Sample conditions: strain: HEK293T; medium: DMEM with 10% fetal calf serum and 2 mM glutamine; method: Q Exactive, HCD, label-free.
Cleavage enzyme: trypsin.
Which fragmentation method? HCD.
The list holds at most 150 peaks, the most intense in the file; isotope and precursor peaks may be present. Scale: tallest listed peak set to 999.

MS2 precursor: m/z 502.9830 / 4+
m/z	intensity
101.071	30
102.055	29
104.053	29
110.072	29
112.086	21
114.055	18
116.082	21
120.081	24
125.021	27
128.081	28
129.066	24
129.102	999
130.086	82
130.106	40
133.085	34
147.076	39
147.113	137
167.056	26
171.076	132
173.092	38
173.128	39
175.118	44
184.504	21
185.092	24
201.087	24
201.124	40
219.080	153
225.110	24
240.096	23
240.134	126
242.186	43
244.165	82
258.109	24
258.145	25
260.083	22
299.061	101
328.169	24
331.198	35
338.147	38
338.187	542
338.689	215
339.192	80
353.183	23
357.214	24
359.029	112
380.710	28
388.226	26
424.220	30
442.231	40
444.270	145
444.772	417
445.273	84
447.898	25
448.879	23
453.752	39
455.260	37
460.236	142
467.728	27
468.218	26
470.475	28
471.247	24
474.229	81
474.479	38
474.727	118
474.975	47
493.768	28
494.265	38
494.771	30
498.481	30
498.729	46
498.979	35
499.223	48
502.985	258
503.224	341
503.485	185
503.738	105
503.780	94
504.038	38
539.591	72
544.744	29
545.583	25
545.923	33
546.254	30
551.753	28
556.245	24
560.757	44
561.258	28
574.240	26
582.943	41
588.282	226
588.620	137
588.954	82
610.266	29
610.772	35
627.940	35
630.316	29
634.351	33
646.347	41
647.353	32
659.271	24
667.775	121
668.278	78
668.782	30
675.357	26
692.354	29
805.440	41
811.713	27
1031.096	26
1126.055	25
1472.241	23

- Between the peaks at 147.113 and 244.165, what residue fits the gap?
  It works out to 97.052, which fits proline (P) (residue mass 97.053).

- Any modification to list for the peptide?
  None to report.

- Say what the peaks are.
  imm Q 101.071
imm E 102.055
imm M 104.053
y(1)-H2O+ 129.102
y(1)-NH3+ 130.086
y(1)-H2O+ isotope 130.106
y(1)+ 147.113
a(2)+ 219.080
y(2)+ 244.165
y(3)+ 331.198
y(6)++ 338.187
y(6)++ isotope 338.689
y(6)++ 2nd isotope 339.192
y(4)-H2O+ 442.231
y(4)+ 460.236
y(9)++ 467.728
y(17)++++ 474.229
y(17)++++ isotope 474.479
precursor-H2O++++ 498.481
precursor-NH3++++ 498.729
precursor-NH3++++ isotope 498.979
precursor++++ 502.985
y(15)+++ 545.583
y(11)-H2O++ 551.753
y(11)++ 560.757
y(11)++ isotope 561.258
y(16)+++ 588.282
y(16)+++ isotope 588.620
y(16)+++ 2nd isotope 588.954
b(11)++ 610.266
b(11)++ isotope 610.772
b(12)-NH3++ 659.271
b(12)++ 667.775
b(12)++ isotope 668.278
b(12)++ 2nd isotope 668.782
y(6)+ 675.357

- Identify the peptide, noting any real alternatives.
  DMKEQEKGEGSDSKESPK (confidence 99%)